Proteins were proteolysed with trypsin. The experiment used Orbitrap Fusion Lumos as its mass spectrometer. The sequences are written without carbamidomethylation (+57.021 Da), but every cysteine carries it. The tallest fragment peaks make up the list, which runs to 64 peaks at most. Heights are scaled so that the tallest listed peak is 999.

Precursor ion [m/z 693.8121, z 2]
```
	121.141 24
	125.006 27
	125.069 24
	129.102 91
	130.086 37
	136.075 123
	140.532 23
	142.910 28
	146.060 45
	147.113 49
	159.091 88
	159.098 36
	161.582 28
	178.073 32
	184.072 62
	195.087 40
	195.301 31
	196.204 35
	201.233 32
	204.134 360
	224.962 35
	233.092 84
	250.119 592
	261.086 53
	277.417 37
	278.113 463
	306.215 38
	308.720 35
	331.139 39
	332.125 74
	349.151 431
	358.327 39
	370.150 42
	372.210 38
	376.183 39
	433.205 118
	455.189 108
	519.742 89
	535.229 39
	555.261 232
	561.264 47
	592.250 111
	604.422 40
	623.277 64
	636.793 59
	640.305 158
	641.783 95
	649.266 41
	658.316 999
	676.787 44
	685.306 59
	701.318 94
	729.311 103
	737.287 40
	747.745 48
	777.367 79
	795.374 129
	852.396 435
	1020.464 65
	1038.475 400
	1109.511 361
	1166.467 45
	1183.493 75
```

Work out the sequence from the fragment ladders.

A precursor at m/z 693.8121 with charge 2+ means a neutral mass of 1385.610 Da.

The y ladder begins at 19.018 (water plus a proton) and is read from the C-terminus:
y1 147.113: +128.095 = K
y2 204.134: +57.021 = G
y4 376.183: +172.049 = perhaps D + G (order unknown)
y5 433.205: +57.022 = G
y6 561.264: +128.059 = Q
y7 658.316: +97.052 = P
y8 795.374: +137.058 = H
y9 852.396: +57.022 = G
y10 1038.475: +186.079 = W
y11 1109.511: +71.036 = A
From the last y ion to the intact peptide (MH+): 277.11 = perhaps N + Y (order unknown)

b series, reading in from the N-terminus, initial value a proton (1.007):
b2 278.113: +277.106 = perhaps N + Y (order unknown)
b3 349.151: +71.038 = A
b4 535.229: +186.078 = W
b5 592.250: +57.021 = G
b6 729.311: +137.061 = H
b? 1183.493: +454.182 = an unassigned stretch
Remainder from the last b ion to MH+ minus water: 185.11 = perhaps G + K (order unknown)

From these steps alone: [277.106]AWGHPQG[172.049]GK.

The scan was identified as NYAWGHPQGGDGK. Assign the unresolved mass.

277.106 = NY (calculated 277.106)
172.049 = GD (calculated 172.048)
The peptide's calculated mass is 1385.611 Da.

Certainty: very high, 99%
Explained peaks: 129.102 is y_1-H2O+, 130.086 is y_1-NH3+, 136.075 is imm. Y, 147.113 is y_1+, 159.091 is imm. W, 195.087 is internal-GH, 204.134 is y_2+, 250.119 is a_2+, 261.086 is b_2-NH3+, 278.113 is b_2+, 331.139 is b_3-H2O+, 332.125 is b_3-NH3+, 349.151 is b_3+, 376.183 is y_4+, 433.205 is y_5+, 455.189 is internal-PQGGD, 519.742 is y_10++, 535.229 is b_4+, 555.261 is y_11++, 561.264 is y_6+, 592.250 is b_5+, 636.793 is y_12++, 640.305 is y_7-H2O+, 658.316 is y_7+, 685.306 is prec-NH3++, 701.318 is a_6+, 729.311 is b_6+, 777.367 is y_8-H2O+, 795.374 is y_8+, 852.396 is y_9+, 1020.464 is y_10-H2O+, 1038.475 is y_10+, 1109.511 is y_11+, 1166.467 is b_11-NH3+, 1183.493 is b_11+